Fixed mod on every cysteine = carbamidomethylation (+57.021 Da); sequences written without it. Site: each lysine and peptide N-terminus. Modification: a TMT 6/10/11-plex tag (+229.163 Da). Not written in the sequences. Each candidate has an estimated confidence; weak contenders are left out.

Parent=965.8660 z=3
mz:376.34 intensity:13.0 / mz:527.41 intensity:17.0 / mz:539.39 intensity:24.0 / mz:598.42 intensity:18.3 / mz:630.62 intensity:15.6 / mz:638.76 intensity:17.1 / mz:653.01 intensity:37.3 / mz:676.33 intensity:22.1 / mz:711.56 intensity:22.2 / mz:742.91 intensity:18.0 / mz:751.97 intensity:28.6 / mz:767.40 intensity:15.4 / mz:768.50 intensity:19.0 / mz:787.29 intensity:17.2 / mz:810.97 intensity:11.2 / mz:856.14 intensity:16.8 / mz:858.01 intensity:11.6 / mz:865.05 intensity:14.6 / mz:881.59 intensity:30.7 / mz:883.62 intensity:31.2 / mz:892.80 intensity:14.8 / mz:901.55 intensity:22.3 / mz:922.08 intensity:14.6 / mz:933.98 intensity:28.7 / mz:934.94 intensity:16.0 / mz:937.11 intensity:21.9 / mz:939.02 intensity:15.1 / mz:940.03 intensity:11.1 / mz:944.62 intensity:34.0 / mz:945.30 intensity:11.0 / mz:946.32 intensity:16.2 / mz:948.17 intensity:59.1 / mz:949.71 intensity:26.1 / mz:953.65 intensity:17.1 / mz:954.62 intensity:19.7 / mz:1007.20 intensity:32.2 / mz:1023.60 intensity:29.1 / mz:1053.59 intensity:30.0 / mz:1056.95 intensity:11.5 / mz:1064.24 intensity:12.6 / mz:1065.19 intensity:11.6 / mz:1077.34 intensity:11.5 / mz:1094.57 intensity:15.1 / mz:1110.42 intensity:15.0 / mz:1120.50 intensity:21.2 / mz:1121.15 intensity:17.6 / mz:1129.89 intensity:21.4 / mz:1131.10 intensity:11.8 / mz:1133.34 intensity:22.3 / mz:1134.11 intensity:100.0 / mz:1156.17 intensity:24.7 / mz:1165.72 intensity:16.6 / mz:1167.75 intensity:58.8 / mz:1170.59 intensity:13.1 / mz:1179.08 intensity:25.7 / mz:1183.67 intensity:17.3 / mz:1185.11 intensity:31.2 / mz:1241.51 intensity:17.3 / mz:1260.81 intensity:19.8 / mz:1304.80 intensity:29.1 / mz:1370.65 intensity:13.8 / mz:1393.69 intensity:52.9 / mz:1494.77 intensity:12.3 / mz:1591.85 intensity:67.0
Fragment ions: 376.34 (y1+ +K); 539.39 (y2+ +Y); 767.40 (y4+ +EV); 881.59 (y5+ +N); 1023.60 (y7+ +AA); 1094.57 (y8+ +A); 1165.72 (y9+ +A); 1393.69 (y11+ +PM); 1494.77 (y12+ +T); 1591.85 (y13+ +P); 865.05 (y14++ +H); 922.08 (y15++ +N); 1007.20 (y17++ +AV); 1185.11 (y21++); 527.41 (b3+ +LAI); 598.42 (b4+ +A); 711.56 (b5+ +L); 768.50 (b6+ +G); 883.62 (b7+ +D); 954.62 (b8+ +A); 1053.59 (b9+ +V); 1167.75 (b10+ +N); 1304.80 (b11+ +H); 653.01 (b11++); 751.97 (b13++ +PT); 901.55 (b16++ +PMA); 937.11 (b17++ +A); 1129.89 (b21++); 1179.08 (b22++ +V); 1260.81 (b23++ +Y); 856.14 (y14-H2O++)
Sequence: LAIALGDAVNHPTPMAAAANEVYK
Est. probability: 0.99
PTMs: only the fixed ones; Chemical formula: C124[13C]8H213N31[15N]2O37S; Bond coverage: 19 of 23; Organism: Homo sapiens; Residues whose order the peaks leave open: L1-I3, P14-M15

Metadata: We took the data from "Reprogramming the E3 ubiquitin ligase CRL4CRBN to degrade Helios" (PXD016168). Sample organism: Homo sapiens. Recorded for this sample: run type: fraction series; strain: Jurkat; material: cells; health: T-cell acute lymphoblastic leukemia cell line; time: 4 hours; tmt channels: vehicle (DMSO) x3, ALV1 1 µM, ALV2 1 µM; fraction: 7. Proteins were proteolysed with trypsin. Instrument = Orbitrap Fusion Lumos; fragmentation = CID. MS2 resolution: low (0.5 m/z tolerance).